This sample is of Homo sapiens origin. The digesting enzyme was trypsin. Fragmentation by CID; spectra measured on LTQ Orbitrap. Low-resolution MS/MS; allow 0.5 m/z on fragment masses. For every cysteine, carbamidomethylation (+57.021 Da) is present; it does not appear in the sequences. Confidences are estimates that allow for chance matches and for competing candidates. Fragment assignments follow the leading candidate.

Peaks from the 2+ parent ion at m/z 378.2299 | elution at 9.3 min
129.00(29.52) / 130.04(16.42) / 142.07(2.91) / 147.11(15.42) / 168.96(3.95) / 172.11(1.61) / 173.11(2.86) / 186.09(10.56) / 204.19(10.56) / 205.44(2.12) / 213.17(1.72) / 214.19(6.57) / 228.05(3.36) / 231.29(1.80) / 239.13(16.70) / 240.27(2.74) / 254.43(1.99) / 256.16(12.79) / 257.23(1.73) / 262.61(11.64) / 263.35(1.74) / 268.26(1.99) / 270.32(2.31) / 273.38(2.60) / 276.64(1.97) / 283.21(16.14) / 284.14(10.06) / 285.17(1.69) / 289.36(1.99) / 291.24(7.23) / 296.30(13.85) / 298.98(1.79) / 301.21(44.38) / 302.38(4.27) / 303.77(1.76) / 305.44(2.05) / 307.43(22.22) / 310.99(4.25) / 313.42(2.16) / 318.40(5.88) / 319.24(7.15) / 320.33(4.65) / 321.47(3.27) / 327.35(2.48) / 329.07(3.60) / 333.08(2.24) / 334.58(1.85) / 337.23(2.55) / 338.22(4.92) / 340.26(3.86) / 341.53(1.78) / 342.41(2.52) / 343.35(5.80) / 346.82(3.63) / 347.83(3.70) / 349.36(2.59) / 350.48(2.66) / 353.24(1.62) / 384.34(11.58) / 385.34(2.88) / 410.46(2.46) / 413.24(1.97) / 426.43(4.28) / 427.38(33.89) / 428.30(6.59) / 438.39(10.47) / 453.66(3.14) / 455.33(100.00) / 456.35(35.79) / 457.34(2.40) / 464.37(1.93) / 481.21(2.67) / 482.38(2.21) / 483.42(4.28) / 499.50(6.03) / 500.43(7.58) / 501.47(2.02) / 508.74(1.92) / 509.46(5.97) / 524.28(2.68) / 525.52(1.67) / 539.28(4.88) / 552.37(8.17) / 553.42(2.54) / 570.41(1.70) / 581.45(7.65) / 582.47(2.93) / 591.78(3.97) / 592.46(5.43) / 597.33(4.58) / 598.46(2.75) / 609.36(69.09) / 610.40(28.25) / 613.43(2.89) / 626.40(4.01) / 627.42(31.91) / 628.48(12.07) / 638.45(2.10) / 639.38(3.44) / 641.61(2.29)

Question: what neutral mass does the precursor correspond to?
Mass (neutral) 754.445 Da, computed as (m/z − 1.00728) × 2.

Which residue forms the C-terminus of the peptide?
K, lysine.

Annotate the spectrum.
y1+ 147.11 | y2+ 204.19 | y3+ 301.21 | b2+ 256.16 | b3+ 384.34 | b4+ 455.33 | b5+ 552.37 | b6+ 609.36 | y2-H2O+ 186.09 | y3-H2O+ 283.21 | y6-NH3+ 639.38 | b2-NH3+ 239.13 | b3+ isotope 385.34 | b4+ isotope 456.35 | b5+ isotope 553.42 | b6+ isotope 610.40

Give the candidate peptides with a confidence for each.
{"VRQAPGK": "99%"}

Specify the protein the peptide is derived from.
Immunoglobulin heavy variable 3-64D (IGHV3-64D, A0A0J9YX35), residues 56 to 62 (shared; other genes: 22).

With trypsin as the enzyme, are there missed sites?
The enzyme failed to cut after R2, giving a count of 1.